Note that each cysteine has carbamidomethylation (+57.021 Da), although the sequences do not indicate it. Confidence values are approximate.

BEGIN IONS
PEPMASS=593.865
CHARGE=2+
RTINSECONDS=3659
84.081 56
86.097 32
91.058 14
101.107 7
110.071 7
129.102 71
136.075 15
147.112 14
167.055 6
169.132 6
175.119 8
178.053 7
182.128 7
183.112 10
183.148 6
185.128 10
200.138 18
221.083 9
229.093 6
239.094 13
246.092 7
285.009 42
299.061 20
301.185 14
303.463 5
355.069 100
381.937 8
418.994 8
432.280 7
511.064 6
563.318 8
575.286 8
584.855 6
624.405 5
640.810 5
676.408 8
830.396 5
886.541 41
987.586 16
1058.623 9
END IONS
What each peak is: {"147.112": "y1 +K", "432.280": "y4 +LTA", "563.318": "y5 +M", "676.408": "y6 +I", "886.541": "y8 +PI", "987.586": "y9 +T", "1058.623": "y10 +A", "200.138": "b2 +KA", "301.185": "b3 +T", "624.405": "b6 +PII", "129.102": "y1-H2O", "182.128": "b2-H2O", "183.112": "b2-NH3", "101.107": "a1", "584.855": "p-H2O++", "84.081": "Imm-K-NH3", "86.097": "Imm-L/I"}
Rank 1: KATPIIMLTAK 99%
Modifications: none; Monoisotopic mass: 1185.7155 Da; Matched intensity: 51%; Backbone bonds with an ion: 7 of 10; Taxon: Bacillus atrophaeus; Precursor neutral mass: 1185.715 Da; Order not shown by the fragments: P4-I5, L8-A10

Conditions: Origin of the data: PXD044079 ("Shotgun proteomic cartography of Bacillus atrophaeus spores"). Organism: Bacillus atrophaeus ATCC 9372. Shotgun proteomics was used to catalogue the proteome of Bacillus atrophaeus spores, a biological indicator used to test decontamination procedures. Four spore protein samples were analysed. The proteins were cleaved with trypsin. Mass spectrometer used: Q Exactive HF.